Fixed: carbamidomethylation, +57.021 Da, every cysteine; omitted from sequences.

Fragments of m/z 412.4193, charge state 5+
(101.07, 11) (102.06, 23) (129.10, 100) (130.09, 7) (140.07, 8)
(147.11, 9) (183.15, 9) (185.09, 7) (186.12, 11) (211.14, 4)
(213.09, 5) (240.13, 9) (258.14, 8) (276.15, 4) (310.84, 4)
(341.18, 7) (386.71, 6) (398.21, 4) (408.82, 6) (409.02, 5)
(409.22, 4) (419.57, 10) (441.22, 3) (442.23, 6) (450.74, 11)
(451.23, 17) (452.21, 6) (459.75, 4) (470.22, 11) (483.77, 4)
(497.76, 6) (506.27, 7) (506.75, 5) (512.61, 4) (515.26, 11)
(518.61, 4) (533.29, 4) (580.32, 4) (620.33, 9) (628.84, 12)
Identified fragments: 101.07 = Q immonium; 102.06 = a(1); 129.10 = y(1)-H2O; 130.09 = y(1)-NH3; 147.11 = y(1); 183.15 = PL-CO internal; 186.12 = GK internal; 211.14 = PL internal; 213.09 = b(2)-H2O; 258.14 = y(2)-H2O; 276.15 = y(2); 341.18 = b(3)-H2O; 386.71 = y(6)-H2O 2+; 408.82 = prec-H2O 5+; 409.02 = prec-NH3 5+; 409.22 = prec-NH3 5+ 13C; 419.57 = y(10) 3+; 441.22 = b(8)-H2O 2+; 450.74 = y(7)-H2O 2+; 451.23 = y(7)-NH3 2+; 459.75 = y(7) 2+; 470.22 = b(4)-H2O; 497.76 = b(9)-H2O 2+; 515.26 = y(8)-NH3 2+; 533.29 = y(4); 580.32 = y(9) 2+; 620.33 = y(10)-NH3 2+; 628.84 = y(10) 2+
Likeliest peptide: ETKEEGKPLQQEKEKEK (confidence 0.90)
Molecular formula: C87H148N24O33
Precursor mass error: -1.9 ppm
Matched intensity: 83%
Organism: Homo sapiens
Observed mass: 2057.060 Da
Stretches of unproven order: E1-K7, L9-Q10, Q11-K13, E14-K15

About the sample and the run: Species: Homo sapiens. Sample details: method: strong cation exchange fractionation; extract: strong cation exchange peptide fraction; fraction: SCX fraction 5. Enzyme: trypsin. Fragmentation type: HCD.